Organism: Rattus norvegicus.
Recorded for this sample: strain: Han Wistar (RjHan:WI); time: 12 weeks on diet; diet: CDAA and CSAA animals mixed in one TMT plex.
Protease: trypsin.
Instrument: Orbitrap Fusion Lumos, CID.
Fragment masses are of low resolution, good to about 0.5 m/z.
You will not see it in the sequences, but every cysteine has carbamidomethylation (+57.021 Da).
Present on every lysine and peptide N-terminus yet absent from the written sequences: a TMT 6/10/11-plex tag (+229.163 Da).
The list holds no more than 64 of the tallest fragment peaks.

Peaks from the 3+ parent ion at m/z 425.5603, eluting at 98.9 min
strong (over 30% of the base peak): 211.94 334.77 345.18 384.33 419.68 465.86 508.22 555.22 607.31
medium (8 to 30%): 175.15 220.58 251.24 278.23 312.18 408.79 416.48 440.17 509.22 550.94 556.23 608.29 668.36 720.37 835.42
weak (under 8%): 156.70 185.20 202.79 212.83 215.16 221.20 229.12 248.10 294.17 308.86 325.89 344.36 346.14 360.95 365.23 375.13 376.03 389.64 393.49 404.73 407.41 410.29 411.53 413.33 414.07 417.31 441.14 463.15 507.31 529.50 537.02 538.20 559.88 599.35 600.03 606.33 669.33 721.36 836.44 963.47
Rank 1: YDVLDQHR, 98%
Formula: C53[13C]4H88N15[15N]O17
Calculated mass: 1273.6618 Da
Mass error: -2.1 ppm
Matched intensity: 68%
Cleavage: one end was not made by the enzyme
Stretches of unproven order: Y1-D2
Explained peaks: 607.31 -> b3, 555.22 -> y4, 508.22 -> b2, 384.33 -> y6^2+, 419.68 -> precursor-H2O^3+, 334.77 -> y5^2+, 440.17 -> y3, 835.42 -> b5, 608.29 -> b3 iso1, 550.94 -> b7^2+, 278.23 -> y4^2+, 556.23 -> y4 iso1, 312.18 -> y2, 720.37 -> b4, 668.36 -> y5, 175.15 -> y1, 509.22 -> b2 iso1, 220.58 -> y3^2+, 836.44 -> b5 iso1, 441.14 -> y3 iso1, 721.36 -> b4 iso1, 365.23 -> a1, 669.33 -> y5 iso1, 963.47 -> b6, 294.17 -> y2-H2O